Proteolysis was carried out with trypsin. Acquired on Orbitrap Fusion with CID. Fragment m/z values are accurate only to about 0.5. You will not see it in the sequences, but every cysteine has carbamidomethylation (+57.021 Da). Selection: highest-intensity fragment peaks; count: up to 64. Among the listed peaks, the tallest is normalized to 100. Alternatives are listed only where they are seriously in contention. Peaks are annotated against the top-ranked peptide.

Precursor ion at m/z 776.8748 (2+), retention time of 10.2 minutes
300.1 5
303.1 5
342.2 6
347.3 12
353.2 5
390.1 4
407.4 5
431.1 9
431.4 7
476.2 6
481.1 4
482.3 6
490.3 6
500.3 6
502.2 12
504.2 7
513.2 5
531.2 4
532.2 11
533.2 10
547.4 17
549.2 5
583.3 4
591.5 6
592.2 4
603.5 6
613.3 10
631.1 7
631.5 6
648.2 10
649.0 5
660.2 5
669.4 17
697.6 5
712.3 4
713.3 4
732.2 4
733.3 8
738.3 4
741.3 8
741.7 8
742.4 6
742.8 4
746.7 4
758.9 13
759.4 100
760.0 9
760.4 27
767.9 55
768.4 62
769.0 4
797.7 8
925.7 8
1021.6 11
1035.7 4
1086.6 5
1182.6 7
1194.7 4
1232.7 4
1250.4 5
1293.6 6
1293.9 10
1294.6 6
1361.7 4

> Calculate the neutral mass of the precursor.
First m/z − 1.00728, then × 2: 1551.735 Da.

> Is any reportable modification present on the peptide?
No, nothing to report.

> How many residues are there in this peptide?
It has 12 residues.

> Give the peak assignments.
{"y2 +QR": 303.1, "y3 +Q": 431.1, "y4 +T": 532.2, "y5 +H": 669.4, "y6 +Q": 797.7, "y7 +Q": 925.7, "y9 +EQ": 1182.6, "y10++ +I": 648.2, "b4": 500.3, "b8": 1021.6, "b10 +TQ": 1250.4, "y8-H2O": 1035.7, "b3-H2O": 353.2, "b4-H2O": 482.3, "b6-H2O": 738.3, "b10-H2O": 1232.7, "b11-NH3": 1361.7, "p-H2O++": 767.9}

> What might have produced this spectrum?
EQIEQQQHTQQR [99%]

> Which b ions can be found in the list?
b4, b8 and b10.

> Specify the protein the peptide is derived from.
SAM domain-containing protein (AB1Y20_010210, A0AB34K6Q6), residues 167 to 178.

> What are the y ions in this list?
y2, y3, y4, y5, y6, y7, y9 and y10.